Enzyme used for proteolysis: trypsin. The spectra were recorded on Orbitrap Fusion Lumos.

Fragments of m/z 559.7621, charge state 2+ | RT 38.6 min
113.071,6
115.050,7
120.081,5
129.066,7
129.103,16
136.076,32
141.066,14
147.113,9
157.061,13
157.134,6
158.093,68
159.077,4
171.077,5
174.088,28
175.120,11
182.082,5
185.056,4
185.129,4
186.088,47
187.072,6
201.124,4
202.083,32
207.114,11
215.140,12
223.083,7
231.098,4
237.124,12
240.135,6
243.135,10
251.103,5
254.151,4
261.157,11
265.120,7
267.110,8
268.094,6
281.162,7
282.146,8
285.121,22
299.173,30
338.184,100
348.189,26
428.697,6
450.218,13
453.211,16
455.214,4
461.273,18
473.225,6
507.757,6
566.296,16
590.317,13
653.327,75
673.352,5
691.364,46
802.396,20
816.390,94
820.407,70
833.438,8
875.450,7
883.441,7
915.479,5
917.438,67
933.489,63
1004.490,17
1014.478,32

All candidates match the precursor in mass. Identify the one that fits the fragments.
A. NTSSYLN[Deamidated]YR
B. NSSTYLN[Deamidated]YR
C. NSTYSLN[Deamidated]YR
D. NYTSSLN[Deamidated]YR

The answer is C. Matched fragment ions of the b and y series: 5 for A, 6 for B, 8 for C and 5 for D.

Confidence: firm
Assigned peaks: 136.076 [immonium Y] | 158.093 [y1-NH3] | 174.088 [a2] | 175.120 [y1] | 185.056 [b2-NH3] | 201.124 [int. SL] | 202.083 [b2] | 237.124 [int. TY-CO] | 251.103 [int. YS] | 265.120 [int. TY] | 285.121 [b3-H2O] | 338.184 [y2] | 450.218 [y7-H2O++] | 453.211 [y3] | 566.296 [y4] | 653.327 [y5] | 816.390 [y6] | 917.438 [y7]